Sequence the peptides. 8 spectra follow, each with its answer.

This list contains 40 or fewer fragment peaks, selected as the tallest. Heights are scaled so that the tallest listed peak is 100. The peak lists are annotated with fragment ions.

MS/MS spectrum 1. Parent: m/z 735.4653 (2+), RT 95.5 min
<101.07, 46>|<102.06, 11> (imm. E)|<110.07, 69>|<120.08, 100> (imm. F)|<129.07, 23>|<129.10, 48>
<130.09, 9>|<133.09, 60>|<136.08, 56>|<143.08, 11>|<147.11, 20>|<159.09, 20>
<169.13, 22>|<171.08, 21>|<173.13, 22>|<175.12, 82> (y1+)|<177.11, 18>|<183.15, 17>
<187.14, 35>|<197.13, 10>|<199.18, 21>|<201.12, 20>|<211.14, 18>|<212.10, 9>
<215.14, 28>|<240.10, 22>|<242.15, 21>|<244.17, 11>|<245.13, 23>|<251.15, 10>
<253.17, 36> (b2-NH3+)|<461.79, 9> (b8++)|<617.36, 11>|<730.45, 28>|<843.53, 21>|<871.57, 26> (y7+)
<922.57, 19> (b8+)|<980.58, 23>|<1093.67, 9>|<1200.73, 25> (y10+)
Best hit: LRESLPLLIFLR, probable
Precursor mass error: +2.1 ppm; Matched intensity: 28%; Species: Drosophila melanogaster; Order not fixed by the main ion series: L1-R2, E3-L5, P6-L8, I9-L11

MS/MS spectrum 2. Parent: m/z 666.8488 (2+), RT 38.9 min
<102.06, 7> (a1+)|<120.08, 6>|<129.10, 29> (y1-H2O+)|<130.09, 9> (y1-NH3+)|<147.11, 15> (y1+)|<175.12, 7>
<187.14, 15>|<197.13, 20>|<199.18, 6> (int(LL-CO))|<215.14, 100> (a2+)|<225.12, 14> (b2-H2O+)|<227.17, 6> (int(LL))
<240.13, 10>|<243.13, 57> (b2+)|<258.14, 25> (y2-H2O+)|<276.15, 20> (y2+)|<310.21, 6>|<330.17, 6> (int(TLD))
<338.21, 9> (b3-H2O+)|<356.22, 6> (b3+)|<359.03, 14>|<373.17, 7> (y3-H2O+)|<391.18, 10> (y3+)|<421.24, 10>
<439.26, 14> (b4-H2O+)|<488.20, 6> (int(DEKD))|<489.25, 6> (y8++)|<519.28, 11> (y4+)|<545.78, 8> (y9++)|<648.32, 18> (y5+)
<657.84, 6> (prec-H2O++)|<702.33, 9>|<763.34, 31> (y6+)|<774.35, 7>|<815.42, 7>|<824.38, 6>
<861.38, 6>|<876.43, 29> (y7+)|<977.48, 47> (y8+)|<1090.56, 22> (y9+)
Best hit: ELLTLDEKDEK, confident
Precursor mass error: +0.8 ppm; Matched intensity: 81%; Species: Drosophila melanogaster; Order not fixed by the main ion series: E1-L2

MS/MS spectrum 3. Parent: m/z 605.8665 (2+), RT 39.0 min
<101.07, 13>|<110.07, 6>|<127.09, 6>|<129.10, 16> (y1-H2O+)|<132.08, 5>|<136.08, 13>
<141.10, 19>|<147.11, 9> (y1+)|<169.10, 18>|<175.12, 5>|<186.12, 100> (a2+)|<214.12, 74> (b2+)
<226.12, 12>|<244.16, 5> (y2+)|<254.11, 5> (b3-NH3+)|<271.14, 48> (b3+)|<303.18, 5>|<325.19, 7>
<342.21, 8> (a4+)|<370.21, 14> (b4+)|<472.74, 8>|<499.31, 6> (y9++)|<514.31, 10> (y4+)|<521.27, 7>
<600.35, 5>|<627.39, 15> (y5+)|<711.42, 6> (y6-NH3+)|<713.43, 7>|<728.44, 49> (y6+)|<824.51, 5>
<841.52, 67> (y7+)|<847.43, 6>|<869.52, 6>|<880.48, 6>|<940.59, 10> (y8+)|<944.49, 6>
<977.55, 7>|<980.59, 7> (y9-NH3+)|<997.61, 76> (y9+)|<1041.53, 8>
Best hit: NVGVITLNRPK, confident
Precursor mass error: -0.7 ppm; Matched intensity: 74%; Species: Drosophila melanogaster; Order not fixed by the main ion series: N1-V2, N8-R9

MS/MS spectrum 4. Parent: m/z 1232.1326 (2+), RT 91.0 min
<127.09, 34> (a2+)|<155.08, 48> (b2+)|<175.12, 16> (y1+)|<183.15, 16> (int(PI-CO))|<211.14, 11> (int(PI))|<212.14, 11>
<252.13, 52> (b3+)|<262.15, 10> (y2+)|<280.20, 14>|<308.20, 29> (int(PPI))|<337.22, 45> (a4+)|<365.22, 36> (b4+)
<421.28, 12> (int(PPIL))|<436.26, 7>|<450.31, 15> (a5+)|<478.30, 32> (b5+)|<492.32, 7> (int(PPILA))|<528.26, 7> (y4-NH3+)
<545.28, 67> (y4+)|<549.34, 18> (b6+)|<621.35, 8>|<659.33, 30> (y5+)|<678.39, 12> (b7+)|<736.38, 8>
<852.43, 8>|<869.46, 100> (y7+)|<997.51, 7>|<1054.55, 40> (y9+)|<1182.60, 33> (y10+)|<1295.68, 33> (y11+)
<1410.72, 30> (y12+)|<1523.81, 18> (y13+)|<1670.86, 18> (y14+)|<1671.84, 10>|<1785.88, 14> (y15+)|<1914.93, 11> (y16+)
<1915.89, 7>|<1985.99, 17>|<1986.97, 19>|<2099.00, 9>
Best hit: GPPILAEDFLDIQGQPINPWSR, confident
Precursor mass error: -3.6 ppm; Matched intensity: 86%; Species: Drosophila melanogaster; Order not fixed by the main ion series: G1-P2, G14-Q15, P16-I17, P19-W20

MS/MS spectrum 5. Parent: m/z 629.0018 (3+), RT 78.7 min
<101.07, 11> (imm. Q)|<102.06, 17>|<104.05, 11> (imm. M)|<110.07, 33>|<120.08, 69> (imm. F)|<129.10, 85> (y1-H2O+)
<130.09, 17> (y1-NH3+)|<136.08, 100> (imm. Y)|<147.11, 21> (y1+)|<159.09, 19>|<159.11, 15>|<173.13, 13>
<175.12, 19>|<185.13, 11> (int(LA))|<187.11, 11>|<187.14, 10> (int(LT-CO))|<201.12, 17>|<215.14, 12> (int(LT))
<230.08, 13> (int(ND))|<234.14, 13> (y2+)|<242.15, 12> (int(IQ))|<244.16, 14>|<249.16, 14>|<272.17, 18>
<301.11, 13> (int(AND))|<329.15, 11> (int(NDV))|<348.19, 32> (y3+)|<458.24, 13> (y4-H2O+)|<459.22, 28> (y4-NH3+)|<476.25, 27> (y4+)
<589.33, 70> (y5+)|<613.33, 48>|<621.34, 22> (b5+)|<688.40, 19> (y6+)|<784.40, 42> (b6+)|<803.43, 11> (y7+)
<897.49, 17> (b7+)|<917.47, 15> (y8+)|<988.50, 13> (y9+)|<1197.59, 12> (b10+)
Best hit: KLTFMYLANDVIQNSK, confident
Precursor mass error: +1.1 ppm; Matched intensity: 75%; Order not fixed by the main ion series: K1-M5

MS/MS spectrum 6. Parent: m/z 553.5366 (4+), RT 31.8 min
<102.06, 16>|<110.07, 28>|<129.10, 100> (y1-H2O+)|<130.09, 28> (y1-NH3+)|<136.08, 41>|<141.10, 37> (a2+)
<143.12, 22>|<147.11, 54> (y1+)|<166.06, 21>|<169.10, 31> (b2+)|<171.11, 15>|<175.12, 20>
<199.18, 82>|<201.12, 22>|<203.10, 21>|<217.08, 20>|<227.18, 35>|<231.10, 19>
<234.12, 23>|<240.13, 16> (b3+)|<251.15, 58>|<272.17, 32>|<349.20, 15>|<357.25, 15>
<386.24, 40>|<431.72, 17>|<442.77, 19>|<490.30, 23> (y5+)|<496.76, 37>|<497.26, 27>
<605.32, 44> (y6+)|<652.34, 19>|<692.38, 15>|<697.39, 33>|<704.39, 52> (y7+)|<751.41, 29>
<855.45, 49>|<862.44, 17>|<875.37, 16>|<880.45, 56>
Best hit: APAAKPATSAGPDDSGIVDASGKK, probable
Precursor mass error: -0.3 ppm; Matched intensity: 31%; Species: Drosophila melanogaster; Order not fixed by the main ion series: A1-P2, A4-I17, A20-K23

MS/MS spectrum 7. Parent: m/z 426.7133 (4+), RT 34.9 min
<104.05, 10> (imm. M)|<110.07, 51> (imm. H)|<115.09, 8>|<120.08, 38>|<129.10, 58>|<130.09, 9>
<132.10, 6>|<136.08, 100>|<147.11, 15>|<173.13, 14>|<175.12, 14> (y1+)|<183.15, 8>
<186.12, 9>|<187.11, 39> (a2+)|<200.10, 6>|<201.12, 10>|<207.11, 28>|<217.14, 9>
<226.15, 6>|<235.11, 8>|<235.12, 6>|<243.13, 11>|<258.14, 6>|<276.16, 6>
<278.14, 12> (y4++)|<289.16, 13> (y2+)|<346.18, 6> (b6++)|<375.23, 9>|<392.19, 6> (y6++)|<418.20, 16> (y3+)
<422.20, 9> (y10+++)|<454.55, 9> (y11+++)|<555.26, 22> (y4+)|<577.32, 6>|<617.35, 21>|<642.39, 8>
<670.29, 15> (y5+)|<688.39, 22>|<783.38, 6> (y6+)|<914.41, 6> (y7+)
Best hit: DVKPHNVMIDHENR, confident
Precursor mass error: +1.8 ppm; Matched intensity: 36%; Species: Drosophila melanogaster; Order not fixed by the main ion series: D1-K3, H5-N6

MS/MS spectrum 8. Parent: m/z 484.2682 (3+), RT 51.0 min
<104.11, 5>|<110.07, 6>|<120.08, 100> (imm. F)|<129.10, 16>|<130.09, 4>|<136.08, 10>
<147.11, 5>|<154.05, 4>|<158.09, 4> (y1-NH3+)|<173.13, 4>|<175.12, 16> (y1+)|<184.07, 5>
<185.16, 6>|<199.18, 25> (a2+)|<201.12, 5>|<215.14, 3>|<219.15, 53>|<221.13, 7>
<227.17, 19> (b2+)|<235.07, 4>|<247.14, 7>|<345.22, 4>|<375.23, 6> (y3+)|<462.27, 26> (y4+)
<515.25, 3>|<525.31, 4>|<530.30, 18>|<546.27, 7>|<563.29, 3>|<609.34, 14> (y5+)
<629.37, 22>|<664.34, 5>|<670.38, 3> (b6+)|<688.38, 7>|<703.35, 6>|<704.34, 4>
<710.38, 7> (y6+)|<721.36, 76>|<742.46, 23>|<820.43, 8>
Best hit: LLKEDAATFSSLR, confident
Precursor mass error: +0.0 ppm; Matched intensity: 40%; Order not fixed by the main ion series: K3-A6, S11-L12

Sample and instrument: The sample derives from Drosophila melanogaster. Peptides were generated by digestion with trypsin. MS instrument: Q Exactive | fragmentation: HCD.